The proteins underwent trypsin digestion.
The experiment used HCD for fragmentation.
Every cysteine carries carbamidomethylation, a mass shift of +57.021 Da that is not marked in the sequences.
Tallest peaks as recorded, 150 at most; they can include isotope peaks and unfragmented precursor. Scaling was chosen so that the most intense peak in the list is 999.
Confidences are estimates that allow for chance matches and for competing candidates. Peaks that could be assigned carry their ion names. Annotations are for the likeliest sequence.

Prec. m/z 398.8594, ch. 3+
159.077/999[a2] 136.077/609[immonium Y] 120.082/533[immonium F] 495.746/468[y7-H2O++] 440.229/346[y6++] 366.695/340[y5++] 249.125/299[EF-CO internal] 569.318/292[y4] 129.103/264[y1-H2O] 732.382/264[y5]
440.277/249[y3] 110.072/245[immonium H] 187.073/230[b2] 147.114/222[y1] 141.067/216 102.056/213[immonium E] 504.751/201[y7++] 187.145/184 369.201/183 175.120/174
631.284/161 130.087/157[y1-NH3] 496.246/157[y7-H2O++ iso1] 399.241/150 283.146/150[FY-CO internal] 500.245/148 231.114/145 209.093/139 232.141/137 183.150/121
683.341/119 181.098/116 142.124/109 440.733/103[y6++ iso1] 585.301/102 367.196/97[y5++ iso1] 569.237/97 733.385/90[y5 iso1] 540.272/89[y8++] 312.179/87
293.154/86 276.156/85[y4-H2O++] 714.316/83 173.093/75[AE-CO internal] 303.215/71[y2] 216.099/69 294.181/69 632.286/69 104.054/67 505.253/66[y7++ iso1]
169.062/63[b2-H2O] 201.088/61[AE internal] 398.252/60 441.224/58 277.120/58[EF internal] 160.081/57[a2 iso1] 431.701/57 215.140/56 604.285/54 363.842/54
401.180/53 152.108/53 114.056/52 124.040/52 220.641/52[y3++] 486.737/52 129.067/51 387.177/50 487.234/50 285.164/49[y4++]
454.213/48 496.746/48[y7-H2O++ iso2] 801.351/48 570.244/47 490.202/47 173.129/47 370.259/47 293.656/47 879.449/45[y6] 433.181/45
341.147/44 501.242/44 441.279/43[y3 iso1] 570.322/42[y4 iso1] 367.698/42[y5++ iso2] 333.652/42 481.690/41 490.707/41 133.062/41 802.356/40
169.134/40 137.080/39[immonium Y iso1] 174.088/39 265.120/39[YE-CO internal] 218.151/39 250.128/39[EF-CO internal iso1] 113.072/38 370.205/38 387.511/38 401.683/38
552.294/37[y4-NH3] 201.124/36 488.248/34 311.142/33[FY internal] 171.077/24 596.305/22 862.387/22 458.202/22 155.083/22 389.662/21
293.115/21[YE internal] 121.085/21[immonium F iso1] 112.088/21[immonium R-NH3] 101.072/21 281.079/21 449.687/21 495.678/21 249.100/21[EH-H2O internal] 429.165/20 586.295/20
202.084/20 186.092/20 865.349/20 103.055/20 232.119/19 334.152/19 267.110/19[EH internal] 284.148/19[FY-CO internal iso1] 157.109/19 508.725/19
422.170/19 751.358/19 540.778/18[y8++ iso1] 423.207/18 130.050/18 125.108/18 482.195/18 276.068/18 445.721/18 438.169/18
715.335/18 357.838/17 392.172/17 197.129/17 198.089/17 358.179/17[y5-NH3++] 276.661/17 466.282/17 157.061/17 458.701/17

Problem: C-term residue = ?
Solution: K (lysine).

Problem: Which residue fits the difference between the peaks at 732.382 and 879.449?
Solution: Gap: 147.067 | Match: phenylalanine (F) | Residue mass: 147.068

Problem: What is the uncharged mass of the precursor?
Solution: The expression (m/z − 1.00728) × 3 evaluates to 1193.556 Da.

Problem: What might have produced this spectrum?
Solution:
#1 DAEFYEHRK, confident

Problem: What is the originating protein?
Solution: Bifunctional 3'-phosphoadenosine 5'-phosphosulfate synthase 2 (PAPSS2, O95340), residues 330 to 338.

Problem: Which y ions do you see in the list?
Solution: y1, y2, y3, y4, y5, y6, y7 and y8.

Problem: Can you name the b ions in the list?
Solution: b2.

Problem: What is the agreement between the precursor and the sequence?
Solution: Theory gives m/z 398.8561; the error is then +8.2 ppm.